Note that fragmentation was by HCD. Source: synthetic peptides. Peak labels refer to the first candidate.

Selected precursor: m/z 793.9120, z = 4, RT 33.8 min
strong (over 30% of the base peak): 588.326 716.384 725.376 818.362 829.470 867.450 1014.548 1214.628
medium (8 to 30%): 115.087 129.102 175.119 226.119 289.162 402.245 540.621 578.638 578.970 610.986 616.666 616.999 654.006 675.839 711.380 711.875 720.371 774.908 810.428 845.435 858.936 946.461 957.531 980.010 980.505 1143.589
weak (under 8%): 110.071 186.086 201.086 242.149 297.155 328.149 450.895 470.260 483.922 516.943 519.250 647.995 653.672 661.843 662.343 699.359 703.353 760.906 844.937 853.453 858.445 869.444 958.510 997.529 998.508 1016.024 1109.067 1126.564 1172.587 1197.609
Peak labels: 175.119 [y1] | 289.162 [y2] | 402.245 [y3] | 588.326 [y4] | 716.384 [y5] | 829.470 [y6] | 957.531 [y7] | 1014.548 [y8] | 1143.589 [y9] | 1214.628 [y10] | 720.371 [y12^2+] | 980.505 [y17^2+] | 654.006 [y17^3+] | 1016.024 [y18^2+] | 519.250 [b5] | 818.362 [b8] | 946.461 [b9] | 675.839 [b13^2+] | 450.895 [b13^3+] | 725.376 [b14^2+] | 483.922 [b14^3+] | 774.908 [b15^2+] | 516.943 [b15^3+] | 810.428 [b16^2+] | 540.621 [b16^3+] | 867.450 [b17^2+] | 578.638 [b17^3+] | 610.986 [b18^3+] | 980.010 [b19^2+] | 653.672 [b19^3+] | 1172.587 [b23^2+] | 699.359 [y5-NH3] | 997.529 [y8-NH3] | 1126.564 [y9-NH3] | 1197.609 [y10-NH3] | 858.445 [b17-H2O^2+] | 858.936 [b17-NH3^2+] | 186.086 [int AN] | 201.086 [int AE] | 226.119 [int PQ] | 242.149 [int QL] | 297.155 [int PQA] | 110.071 [immonium H] | 578.970 [b17^3+ iso1]
Candidates:
1. SSSRTPSDKPVAHVVANPQAEGQLQWLNR - secure
Modifications: none
Share of listed intensity explained: 82%
Observed mass: 3171.619 Da
Stretches of unproven order: S1-T5, P6-D8, P10-V11